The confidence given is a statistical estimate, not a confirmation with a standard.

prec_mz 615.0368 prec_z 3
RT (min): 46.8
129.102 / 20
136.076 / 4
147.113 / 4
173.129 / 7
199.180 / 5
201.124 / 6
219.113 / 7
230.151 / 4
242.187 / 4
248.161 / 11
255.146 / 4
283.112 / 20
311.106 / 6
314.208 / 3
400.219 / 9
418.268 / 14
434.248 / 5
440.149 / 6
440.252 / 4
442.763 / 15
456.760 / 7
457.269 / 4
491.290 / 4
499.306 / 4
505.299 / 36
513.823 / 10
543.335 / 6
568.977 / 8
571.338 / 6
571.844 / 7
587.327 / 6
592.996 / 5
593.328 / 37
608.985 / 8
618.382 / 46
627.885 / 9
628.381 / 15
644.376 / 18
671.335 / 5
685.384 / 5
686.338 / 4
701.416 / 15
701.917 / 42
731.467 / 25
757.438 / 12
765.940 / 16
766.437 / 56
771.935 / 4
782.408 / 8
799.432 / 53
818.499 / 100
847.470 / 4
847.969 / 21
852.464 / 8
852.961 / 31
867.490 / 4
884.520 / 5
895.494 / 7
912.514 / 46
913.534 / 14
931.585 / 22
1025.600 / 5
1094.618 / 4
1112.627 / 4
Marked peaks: 147.113 (y1) | 248.161 (y2) | 418.268 (y4) | 505.299 (y5) | 618.382 (y6) | 731.467 (y7) | 818.499 (y8) | 931.585 (y9) | 242.187 (b2) | 685.384 (b7) | 799.432 (b8) | 400.219 (b8++) | 912.514 (b9) | 456.760 (b9++) | 1025.600 (b10) | 1112.627 (b11) | 129.102 (y1-H2O) | 230.151 (y2-H2O) | 201.124 (y4-NH3++) | 782.408 (b8-NH3) | 895.494 (b9-NH3) | 1094.618 (b11-H2O) | 884.520 (a9) | 314.208 (int LLS)
Candidate: IKVESAGNLLSLISGITK - almost certain
Modifications: none | Formula: C82H147N21O26 | Calculated mass: 1842.0826 Da | Share of listed intensity explained: 49% | Bonds covered: 11 of 17 | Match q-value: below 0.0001 | Protein: Surface antigen (D15) (Celly_0649, F0RB82) | Protein positions: 642-659 | Taxon: Cellulophaga lytica | Residues whose order the peaks leave open: I1-K2, V3-G7, G15-I16

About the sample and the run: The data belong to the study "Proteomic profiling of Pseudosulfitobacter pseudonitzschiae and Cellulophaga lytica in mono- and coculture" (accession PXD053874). Species in the dataset: Cellulophaga lytica and Pseudosulfitobacter pseudonitzschiae. Sample conditions: material: cells from agar colonies; medium: RMAR agar (1.2% agar). Protein digestion was performed with trypsin. Fragmentation: HCD; instrument: Orbitrap Exploris 480.